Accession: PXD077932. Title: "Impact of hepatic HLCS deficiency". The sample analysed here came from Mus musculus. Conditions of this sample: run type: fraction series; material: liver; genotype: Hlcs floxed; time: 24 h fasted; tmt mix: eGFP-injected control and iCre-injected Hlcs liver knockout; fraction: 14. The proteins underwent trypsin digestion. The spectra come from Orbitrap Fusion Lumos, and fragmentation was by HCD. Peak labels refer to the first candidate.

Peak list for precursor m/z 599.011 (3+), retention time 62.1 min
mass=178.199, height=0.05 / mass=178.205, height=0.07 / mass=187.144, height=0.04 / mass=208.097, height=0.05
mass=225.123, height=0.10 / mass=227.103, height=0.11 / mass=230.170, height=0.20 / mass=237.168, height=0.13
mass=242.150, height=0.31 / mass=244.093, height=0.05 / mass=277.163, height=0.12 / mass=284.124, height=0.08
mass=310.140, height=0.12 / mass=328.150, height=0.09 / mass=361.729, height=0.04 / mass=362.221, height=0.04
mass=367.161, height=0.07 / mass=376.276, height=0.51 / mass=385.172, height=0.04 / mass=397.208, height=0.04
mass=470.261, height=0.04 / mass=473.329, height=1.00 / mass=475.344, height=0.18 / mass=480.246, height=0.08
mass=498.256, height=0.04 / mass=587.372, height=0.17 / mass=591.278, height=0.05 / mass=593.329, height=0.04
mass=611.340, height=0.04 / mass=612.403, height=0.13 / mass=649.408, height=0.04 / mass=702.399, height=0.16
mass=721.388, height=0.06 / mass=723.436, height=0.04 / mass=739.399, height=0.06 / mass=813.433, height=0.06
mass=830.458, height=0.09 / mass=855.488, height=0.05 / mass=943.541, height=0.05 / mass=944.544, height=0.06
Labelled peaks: y(1) = 376.276; y(2) = 473.329; y(2)++ = 237.168; y(3) = 587.372; y(4) = 702.399; y(5) = 830.458; y(6) = 943.541; b(2) = 242.150; b(7) = 739.399; y(5)-NH3 = 813.433; b(2)-NH3 = 225.123; b(7)-H2O = 721.388; precursor-NH3+++ = 593.329; internal PE = 227.103; internal QD = 244.093; internal GPE = 284.124; internal PET-H2O = 310.140; internal PET = 328.150; internal GPET = 385.172; internal LGPE = 397.208; internal LLQD = 470.261; tag ion = 230.170; y(6) isotope = 944.544
Match: LQLGPETLLQDNPK(tmt)
Conf.: 0.99
Competing matches: n/a
Calculated monoisotopic mass: 1794.0090 Da
Cleavages seen: 8 of 13
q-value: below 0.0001
Source protein: Alpha-methylacyl-CoA racemase (Amacr, O09174)
Protein's organism: Mus musculus
Neutral mass: 1794.011 Da
Order taken from the database: L1-Q2, L3-T7